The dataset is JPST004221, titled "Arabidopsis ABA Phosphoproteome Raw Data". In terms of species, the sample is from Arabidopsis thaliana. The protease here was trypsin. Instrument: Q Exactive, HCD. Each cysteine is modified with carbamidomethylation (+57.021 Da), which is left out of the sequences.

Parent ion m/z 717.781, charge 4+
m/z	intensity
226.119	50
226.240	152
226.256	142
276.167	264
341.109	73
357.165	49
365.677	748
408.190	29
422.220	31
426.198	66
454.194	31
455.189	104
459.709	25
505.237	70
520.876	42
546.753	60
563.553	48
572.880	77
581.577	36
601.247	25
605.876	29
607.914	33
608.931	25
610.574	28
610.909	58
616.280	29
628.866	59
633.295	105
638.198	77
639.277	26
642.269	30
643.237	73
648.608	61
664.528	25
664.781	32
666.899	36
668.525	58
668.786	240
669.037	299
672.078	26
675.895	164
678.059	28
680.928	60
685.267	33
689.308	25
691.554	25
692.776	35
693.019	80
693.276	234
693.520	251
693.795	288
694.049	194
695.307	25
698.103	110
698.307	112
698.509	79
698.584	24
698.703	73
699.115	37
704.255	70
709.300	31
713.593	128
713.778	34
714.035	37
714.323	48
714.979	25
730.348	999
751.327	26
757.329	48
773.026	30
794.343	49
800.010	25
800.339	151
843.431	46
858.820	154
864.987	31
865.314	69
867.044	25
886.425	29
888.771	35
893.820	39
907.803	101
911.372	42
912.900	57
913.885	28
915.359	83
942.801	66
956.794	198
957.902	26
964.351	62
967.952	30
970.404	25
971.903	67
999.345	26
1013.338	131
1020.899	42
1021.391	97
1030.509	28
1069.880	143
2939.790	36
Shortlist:
#1 [+42.0106]-MERNS[+79.9663]S[+79.9663]DDEEDHQHLIPQNDTR | fairly confident, 90%
Modified residues: acetylation on the N-terminus, phosphorylation on S5 and phosphorylation on S6 | Theoretical neutral mass: 2867.0855 Da | Bond coverage: 7 of 21 | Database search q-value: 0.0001 | Neutral mass: 2867.095 Da | Order not shown by the fragments: M1-D7, D8-H14, N19-D20, T21-R22
Fragment ions:
  276.167 y2+
  505.237 y4+
  633.295 y5+
  730.348 y6+
  365.677 y6++
  843.431 y7+
  422.220 y7++
  616.280 y15+++
  956.794 b14++
  638.198 b14+++
  1013.338 b15++
  675.895 b15+++
  1069.880 b16++
  713.593 b16+++
  864.987 b20+++
  357.165 y6-NH3++
  642.269 b5-H3PO4+
  907.803 b14-H3PO4++
  964.351 b15-H3PO4++
  1020.899 b16-H3PO4++
  226.119 int. PQ
  455.189 int. PQND
  865.314 b20+++ isotope